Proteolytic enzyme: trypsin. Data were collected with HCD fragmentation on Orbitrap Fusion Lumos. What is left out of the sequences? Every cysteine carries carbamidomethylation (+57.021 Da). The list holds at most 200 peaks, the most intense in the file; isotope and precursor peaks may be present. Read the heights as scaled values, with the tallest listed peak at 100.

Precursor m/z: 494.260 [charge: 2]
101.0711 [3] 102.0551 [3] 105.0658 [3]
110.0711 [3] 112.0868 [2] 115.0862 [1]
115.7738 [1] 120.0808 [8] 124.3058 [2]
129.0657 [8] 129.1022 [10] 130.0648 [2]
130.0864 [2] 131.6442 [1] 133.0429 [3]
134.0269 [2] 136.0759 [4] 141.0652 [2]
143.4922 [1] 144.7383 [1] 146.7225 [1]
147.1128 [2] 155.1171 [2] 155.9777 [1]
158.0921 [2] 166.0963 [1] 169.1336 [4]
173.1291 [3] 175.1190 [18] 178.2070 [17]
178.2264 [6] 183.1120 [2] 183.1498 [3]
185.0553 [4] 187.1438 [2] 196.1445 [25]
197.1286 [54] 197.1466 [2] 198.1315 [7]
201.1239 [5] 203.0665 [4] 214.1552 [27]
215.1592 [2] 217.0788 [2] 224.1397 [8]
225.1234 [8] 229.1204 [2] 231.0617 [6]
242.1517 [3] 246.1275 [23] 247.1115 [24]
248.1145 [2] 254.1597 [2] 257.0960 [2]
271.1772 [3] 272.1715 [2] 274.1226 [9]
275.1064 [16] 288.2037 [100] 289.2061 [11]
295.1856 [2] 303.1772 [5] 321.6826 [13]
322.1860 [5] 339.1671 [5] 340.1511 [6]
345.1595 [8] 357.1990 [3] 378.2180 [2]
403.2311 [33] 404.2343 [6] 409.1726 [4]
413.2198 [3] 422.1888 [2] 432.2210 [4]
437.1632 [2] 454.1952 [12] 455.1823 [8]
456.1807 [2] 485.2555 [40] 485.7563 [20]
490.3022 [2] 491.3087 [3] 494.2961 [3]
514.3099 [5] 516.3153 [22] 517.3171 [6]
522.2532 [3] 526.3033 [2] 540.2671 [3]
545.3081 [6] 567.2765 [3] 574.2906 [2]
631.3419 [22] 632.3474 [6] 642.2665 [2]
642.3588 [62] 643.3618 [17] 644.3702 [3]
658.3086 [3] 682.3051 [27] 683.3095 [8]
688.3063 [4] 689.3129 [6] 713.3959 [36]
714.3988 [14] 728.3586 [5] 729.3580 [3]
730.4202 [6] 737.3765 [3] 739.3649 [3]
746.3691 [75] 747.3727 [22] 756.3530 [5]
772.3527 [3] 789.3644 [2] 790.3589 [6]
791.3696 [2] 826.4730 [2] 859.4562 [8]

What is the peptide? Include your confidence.
QIDDIDLR
Confidence: very high

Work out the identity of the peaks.
101.0711 is a1, 112.0868 is Imm-R-NH3, 158.0921 is y1-NH3, 175.1190 is y1, 201.1239 is int(ID-CO), 203.0665 is int(DD-CO), 214.1552 is a2, 215.1592 is a2 isotope, 224.1397 is b2-H2O, 225.1234 is b2-NH3, 229.1204 is int(ID), 231.0617 is int(DD), 242.1517 is b2, 271.1772 is y2-NH3, 288.2037 is y2, 289.2061 is y2 isotope, 339.1671 is b3-H2O, 340.1511 is b3-NH3, 403.2311 is y3, 404.2343 is y3 isotope, 454.1952 is b4-H2O, 455.1823 is b4-NH3, 485.2555 is precursor-H2O 2+, 485.7563 is precursor-H2O 2+ isotope, 516.3153 is y4, 517.3171 is y4 isotope, 567.2765 is b5-H2O, 631.3419 is y5, 632.3474 is y5 isotope, 682.3051 is b6-H2O, 683.3095 is b6-H2O isotope, 728.3586 is y6-H2O, 729.3580 is y6-H2O isotope, 746.3691 is y6, 747.3727 is y6 isotope, 859.4562 is y7